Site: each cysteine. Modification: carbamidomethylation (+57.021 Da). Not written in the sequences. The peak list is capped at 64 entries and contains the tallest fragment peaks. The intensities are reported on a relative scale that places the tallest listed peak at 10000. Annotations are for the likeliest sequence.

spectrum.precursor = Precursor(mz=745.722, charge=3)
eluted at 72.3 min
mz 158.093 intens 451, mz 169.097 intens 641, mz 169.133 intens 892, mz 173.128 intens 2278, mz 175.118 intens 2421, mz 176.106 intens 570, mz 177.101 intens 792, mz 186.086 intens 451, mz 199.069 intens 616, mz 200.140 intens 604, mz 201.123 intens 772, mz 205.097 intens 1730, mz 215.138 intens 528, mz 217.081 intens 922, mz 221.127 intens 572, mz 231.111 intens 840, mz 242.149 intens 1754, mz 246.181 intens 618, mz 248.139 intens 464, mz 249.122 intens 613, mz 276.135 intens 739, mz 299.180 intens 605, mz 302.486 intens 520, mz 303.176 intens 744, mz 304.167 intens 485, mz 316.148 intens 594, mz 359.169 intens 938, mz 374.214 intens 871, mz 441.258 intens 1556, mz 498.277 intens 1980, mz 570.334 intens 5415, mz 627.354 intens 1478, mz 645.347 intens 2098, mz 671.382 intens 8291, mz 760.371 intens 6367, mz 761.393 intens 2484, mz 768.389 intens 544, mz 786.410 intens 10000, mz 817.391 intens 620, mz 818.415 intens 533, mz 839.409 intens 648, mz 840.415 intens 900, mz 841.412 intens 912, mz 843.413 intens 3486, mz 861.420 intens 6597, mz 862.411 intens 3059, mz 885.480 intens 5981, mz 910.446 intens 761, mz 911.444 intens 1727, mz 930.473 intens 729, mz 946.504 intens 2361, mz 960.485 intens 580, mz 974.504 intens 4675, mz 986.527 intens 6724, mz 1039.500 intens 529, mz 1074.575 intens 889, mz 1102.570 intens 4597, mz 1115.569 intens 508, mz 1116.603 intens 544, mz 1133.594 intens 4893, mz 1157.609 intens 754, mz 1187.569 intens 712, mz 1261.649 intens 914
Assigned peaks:
175.118	y1 +R
303.176	y3 +GA
374.214	y4 +A
570.334	y6 +PV
671.382	y7 +T
786.410	y8 +D
885.480	y9 +V
986.527	y10 +T
1133.594	y11 +F
1261.649	y12 +Q
299.180	b3 +RAA
441.258	b5 +AA
498.277	b6 +G
645.347	b7 +F
760.371	b8 +D
861.420	b9 +T
974.504	b10 +L
1102.570	b11 +Q
158.093	y1-NH3
960.485	y19-NH3++
177.101	b4-NH3++
843.413	b9-H2O
946.504	a10
173.128	int TV-CO
199.069	int DT-H2O
201.123	int TV
205.097	int GF
215.138	int TL
217.081	int DT
221.127	int FT-CO
231.111	int FT-H2O
242.149	int LQ
248.139	int QF-CO
249.122	int FT
276.135	int QF
316.148	int TVD
Best match: RAAAAGFDTLQFTVDTPVAGAR [99%]
Modified residues: none; Molecular formula: C98H155N29O31; Monoisotopic mass: 2234.1444 Da; Matched intensity: 80%; Backbone bonds with an ion: 16 of 21; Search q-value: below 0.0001; Neutral mass: 2234.144 Da; Order taken from the database: R1-A3, P17-V18, G20-A21

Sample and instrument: The origin of the sample is Microbacterium sp. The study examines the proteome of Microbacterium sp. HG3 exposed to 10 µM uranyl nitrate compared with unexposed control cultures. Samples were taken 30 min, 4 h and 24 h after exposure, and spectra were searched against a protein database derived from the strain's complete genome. Sample details: strain: HG3. The digestion used trypsin. Spectra from Q Exactive HF.